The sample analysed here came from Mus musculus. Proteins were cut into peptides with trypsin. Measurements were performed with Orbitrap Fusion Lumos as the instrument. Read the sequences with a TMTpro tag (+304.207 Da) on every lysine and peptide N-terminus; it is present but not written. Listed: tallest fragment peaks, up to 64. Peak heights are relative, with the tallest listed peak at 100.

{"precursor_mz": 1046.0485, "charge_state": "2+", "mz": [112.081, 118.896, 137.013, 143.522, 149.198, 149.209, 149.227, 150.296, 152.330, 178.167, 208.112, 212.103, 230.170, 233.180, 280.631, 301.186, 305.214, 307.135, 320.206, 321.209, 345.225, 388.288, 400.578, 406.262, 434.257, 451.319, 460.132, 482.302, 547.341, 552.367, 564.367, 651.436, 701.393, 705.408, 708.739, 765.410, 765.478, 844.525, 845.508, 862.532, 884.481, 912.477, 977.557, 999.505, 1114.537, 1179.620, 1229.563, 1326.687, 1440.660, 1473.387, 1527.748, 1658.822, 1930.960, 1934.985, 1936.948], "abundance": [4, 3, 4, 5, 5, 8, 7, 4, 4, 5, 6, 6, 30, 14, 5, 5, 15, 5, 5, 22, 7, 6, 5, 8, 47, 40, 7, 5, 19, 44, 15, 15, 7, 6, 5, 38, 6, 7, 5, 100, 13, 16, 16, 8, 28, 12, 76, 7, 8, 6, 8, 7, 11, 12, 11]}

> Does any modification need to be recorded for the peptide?
Yes. To report: dioxidation on W3.

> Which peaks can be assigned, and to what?
212.10 int. PN; 305.21 tag ion; 406.26 a1; 434.26 b1; 451.32 y1; 547.34 b2; 552.37 y2; 651.44 y3; 765.41 b3; 765.48 y4; 844.53 y5-H2O; 845.51 y5-NH3; 862.53 y5; 884.48 a4; 912.48 b4; 977.56 y6; 999.51 b5; 1114.54 b6; 1179.62 y8; 1229.56 b7; 1326.69 y9; 1440.66 b9

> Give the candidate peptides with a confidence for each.
ELW[+31.9898]FSDDPNVTK 90%

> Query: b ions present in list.
b1, b2, b3, b4, b5, b6, b7 and b9.

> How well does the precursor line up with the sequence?
From the calculated m/z, 1046.0481, an error of +0.3 ppm follows.